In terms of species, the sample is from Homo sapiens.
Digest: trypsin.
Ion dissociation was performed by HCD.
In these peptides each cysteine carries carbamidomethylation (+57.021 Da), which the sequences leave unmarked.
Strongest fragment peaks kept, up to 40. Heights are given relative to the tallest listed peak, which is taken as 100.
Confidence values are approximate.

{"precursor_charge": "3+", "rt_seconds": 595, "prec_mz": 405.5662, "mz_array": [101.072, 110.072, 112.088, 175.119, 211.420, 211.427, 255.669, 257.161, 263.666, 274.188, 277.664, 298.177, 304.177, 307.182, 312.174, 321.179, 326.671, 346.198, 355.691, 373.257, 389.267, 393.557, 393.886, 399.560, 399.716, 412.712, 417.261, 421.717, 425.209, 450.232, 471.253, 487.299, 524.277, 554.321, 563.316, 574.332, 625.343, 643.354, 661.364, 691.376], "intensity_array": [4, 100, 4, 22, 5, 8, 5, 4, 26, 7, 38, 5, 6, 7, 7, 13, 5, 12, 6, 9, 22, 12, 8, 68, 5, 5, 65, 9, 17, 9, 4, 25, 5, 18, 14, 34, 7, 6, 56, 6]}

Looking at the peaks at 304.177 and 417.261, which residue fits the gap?
Peak-to-peak difference 113.084; matches leucine or isoleucine (L/I), residue mass 113.084.

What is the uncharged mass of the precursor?
It comes to 1213.677 Da, via (m/z − 1.00728) × 3.

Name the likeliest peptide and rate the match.
RFLHSSNVVR
Assignment confidence: 0.99
Competing matches: none found

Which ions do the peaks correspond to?
imm. H 110.072; precursor-H2O^3+ 399.560; b(3) 417.261; y(6) 661.364; b(4)^2+ 277.664; y(5) 574.332; y(4) 487.299; a(3) 389.267; y(1) 175.119; b(4) 554.321; b(5)^2+ 321.179; b(7)^2+ 421.717; y(3) 373.257; b(5)-H2O^2+ 312.174; y(2) 274.188; b(6)-H2O^2+ 355.691; y(6)-H2O 643.354; b(2) 304.177; b(7)-H2O^2+ 412.712; y(7)^2+ 399.716; b(8)^2+ 471.253; y(2)-NH3 257.161; imm. R-NH3 112.088

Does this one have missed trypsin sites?
Missed after R1; count 1.